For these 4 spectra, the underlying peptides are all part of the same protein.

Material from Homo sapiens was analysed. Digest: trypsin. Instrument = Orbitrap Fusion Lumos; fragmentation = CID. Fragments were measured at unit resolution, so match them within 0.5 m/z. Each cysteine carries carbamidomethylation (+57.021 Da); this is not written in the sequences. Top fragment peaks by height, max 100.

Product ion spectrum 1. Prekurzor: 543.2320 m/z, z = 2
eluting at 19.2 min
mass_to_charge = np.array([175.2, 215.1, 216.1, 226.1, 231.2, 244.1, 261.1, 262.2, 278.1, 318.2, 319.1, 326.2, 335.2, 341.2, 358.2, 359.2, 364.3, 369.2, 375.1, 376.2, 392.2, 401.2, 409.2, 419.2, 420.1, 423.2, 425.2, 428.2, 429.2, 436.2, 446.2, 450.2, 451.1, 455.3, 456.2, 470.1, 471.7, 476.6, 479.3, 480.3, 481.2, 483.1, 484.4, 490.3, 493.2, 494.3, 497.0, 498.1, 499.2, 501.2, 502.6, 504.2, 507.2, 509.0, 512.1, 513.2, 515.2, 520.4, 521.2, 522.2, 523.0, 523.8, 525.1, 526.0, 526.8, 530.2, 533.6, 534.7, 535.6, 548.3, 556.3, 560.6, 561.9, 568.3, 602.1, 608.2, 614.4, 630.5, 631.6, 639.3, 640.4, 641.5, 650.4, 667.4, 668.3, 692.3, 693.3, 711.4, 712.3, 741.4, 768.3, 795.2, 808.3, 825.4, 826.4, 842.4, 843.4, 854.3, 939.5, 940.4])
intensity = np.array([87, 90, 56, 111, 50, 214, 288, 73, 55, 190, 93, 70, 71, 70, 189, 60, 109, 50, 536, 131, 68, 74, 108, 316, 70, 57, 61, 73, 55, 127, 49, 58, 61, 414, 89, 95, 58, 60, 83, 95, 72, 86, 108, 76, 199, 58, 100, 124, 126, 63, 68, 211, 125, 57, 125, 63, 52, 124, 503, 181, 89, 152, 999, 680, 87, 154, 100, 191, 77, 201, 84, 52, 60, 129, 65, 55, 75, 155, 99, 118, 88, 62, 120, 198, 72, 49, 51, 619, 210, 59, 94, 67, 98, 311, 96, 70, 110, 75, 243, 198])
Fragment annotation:
261.1  y2 +NQ
375.1  y3 +N
667.4  y5 +EY
768.3  y6 +T
318.2  b3 +M(+15.99)GI
419.2  b4 +T
548.3  b5 +E
711.4  b6 +Y
825.4  b7 +N
939.5  b8 +N
358.2  y3-NH3
401.2  b4-H2O
530.2  b5-H2O
693.3  b6-H2O
359.2  y3-NH3 M+1
376.2  y3 M+1
420.1  b4 M+1
668.3  y5 M+1
712.3  b6 M+1
826.4  b7 M+1
Interpretation: M(+15.99)GITEYNNQ, probability 99%

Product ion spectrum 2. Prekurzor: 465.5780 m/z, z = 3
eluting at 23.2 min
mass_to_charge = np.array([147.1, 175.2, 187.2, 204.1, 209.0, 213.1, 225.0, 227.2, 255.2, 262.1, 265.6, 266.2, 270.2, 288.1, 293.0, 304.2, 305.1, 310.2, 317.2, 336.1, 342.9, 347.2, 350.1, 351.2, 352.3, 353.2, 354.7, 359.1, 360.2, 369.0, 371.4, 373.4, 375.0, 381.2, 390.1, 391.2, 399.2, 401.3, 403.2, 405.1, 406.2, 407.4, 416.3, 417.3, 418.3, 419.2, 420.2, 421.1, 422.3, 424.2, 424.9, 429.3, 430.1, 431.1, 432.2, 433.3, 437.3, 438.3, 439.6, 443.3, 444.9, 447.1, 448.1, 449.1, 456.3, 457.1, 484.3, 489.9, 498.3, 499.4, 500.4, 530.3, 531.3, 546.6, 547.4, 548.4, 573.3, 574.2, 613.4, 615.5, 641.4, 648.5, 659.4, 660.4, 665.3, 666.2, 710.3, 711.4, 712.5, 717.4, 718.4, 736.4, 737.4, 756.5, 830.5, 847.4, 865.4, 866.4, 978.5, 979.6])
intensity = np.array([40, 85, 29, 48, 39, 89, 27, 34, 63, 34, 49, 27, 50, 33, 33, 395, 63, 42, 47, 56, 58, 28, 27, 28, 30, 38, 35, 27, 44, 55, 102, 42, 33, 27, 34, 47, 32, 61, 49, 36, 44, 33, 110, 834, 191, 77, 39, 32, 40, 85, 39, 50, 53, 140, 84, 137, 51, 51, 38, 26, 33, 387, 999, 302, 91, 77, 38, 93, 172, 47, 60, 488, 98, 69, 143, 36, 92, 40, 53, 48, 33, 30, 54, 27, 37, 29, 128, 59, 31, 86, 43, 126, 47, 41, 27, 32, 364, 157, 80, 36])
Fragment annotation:
175.2  y1 +R
304.2  y2 +E
417.3  y3 +L
530.3  y4 +I
659.4  y5 +E
371.4  b3 +KLE
573.3  b5 +SD
736.4  b6 +Y
865.4  b7 +E
433.3  b7 2+
978.5  b8 +I
489.9  b8 2+
424.2  b7-H2O 2+
418.3  y3 M+1
531.3  y4 M+1
574.2  b5 M+1
660.4  y5 M+1
737.4  b6 M+1
866.4  b7 M+1
979.6  b8 M+1
Interpretation: KLESDYEILER, probability 99%

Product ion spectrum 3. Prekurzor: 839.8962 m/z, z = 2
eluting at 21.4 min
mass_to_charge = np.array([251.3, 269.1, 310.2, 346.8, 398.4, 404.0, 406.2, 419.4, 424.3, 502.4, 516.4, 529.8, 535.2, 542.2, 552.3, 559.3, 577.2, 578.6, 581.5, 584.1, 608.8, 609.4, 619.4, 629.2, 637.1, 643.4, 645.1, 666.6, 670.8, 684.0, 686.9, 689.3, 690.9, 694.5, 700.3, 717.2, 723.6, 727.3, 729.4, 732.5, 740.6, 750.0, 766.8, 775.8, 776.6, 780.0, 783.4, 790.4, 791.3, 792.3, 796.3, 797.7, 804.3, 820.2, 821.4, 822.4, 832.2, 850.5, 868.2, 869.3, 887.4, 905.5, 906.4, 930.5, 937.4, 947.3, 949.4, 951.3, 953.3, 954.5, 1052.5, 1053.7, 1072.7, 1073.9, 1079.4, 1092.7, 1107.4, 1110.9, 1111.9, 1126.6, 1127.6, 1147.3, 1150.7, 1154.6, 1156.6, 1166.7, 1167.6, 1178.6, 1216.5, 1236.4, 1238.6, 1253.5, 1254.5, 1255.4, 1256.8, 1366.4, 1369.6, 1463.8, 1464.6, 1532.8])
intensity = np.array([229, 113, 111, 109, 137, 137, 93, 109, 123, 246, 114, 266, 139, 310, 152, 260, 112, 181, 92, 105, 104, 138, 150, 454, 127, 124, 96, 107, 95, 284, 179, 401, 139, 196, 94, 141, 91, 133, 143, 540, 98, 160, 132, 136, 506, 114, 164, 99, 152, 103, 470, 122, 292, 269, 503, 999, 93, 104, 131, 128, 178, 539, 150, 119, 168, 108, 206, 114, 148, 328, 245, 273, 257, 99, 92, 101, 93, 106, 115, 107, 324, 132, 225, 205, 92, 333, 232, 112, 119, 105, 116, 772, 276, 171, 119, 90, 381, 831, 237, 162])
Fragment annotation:
310.2  y2 +YK
424.3  y3 +N
552.3  y4 +Q
689.3  y5 +H
776.6  y6 +S
905.5  y7 +E
1052.5  y8 +F
1166.7  y9 +N
1253.5  y10 +S
684.0  y11 2+ +L
1463.8  y12 +P
732.5  y12 2+
1127.6  b10
1369.6  b12 +QN
1532.8  b13 +Y
406.2  y3-H2O
887.4  y7-H2O
609.4  b6-H2O
1238.6  b11-NH3
906.4  y7 M+1
1167.6  y9 M+1
1254.5  y10 M+1
1464.6  y12 M+1
Interpretation: NTPLSNFESHQNYK, probability 99%

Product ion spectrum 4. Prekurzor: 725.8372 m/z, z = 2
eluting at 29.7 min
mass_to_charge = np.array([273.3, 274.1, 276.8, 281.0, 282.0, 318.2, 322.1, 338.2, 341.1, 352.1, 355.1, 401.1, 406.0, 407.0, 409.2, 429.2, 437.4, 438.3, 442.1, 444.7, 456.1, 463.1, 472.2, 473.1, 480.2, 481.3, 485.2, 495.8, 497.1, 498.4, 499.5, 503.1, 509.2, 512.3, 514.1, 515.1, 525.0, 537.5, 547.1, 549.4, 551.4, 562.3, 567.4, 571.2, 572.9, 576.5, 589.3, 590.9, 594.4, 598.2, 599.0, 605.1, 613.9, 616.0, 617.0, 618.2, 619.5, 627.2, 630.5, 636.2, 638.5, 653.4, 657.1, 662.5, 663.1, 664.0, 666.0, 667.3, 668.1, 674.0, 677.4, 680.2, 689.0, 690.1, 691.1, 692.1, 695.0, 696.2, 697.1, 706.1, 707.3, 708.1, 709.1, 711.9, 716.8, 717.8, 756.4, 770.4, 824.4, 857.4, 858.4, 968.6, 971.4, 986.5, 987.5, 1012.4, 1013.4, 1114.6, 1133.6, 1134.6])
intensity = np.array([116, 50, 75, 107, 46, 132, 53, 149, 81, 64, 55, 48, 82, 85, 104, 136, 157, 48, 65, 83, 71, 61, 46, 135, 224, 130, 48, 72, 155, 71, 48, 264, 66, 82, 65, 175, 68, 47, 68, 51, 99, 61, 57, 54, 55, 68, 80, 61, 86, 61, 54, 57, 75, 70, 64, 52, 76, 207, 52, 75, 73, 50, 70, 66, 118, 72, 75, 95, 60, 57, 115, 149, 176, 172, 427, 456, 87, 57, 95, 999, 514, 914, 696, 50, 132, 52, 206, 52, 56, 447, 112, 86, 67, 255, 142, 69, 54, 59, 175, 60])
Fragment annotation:
338.2  y2 +YR
409.2  y3 +A
480.2  y4 +A
627.2  y5 +M(+15.99)
756.4  y6 +E
857.4  y7 +T
429.2  y7 2+
986.5  y8 +E
1133.6  y9 +F
318.2  b3 +IGF
594.4  b5 +FE
824.4  b7 +TE
971.4  b8 +M(+15.99)
677.4  b6-H2O
437.4  a4
716.8  parent-H2O 2+
858.4  y7 M+1
987.5  y8 M+1
1134.6  y9 M+1
Interpretation: IGFFETEM(+15.99)AAYR, probability 99%

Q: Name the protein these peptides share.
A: Isoleucine--tRNA ligase, cytoplasmic (IARS1, P41252).

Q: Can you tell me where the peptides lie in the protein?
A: MGITEYNNQ (111-119), NTPLSNFESHQNYK (186-199), KLESDYEILER (268-278), IGFFETEMAAYR (704-715).

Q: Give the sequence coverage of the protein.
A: 4% of the protein: 46 of 1262 residues.